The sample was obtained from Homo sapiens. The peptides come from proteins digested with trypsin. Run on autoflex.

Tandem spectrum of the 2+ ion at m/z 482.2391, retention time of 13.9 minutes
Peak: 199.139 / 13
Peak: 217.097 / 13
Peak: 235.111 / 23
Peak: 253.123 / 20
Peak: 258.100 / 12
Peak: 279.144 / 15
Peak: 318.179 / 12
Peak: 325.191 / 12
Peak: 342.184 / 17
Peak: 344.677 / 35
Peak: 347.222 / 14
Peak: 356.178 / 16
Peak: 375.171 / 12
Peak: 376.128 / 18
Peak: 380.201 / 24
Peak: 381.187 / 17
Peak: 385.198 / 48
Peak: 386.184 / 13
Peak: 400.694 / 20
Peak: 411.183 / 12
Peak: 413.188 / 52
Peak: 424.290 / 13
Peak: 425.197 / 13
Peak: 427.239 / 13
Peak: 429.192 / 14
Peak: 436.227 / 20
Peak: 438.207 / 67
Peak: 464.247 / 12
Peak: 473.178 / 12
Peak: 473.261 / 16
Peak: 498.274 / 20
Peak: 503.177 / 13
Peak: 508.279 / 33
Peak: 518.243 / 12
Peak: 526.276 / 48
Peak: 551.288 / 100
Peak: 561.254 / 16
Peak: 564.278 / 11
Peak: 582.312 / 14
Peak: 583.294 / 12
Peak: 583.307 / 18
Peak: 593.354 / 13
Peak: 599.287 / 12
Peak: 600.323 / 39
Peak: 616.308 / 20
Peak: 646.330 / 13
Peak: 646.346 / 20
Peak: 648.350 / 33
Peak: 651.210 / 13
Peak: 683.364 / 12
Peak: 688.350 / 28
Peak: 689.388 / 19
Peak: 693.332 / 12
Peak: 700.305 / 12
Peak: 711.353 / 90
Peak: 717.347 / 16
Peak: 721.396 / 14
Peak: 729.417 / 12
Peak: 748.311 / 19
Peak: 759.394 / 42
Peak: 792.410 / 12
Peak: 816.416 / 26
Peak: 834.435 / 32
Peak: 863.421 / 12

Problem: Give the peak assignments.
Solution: 551.288 y(5); 711.353 b(7); 438.207 y(4); 413.188 b(4); 385.198 a(4); 526.276 b(5); 759.394 y(7); 344.677 y(6)++; 688.350 y(6); 816.416 y(8); 380.201 y(7)++; 436.227 int. HLGQ; 381.187 y(3); 356.178 b(7)++; 583.294 b(6); 693.332 b(7)-H2O

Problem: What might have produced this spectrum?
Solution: FGAHLGQPH
Certainty: 99%

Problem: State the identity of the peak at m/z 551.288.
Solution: m/z 551.288 is y(5): the last 5 residues (LGQPH), charge 1+.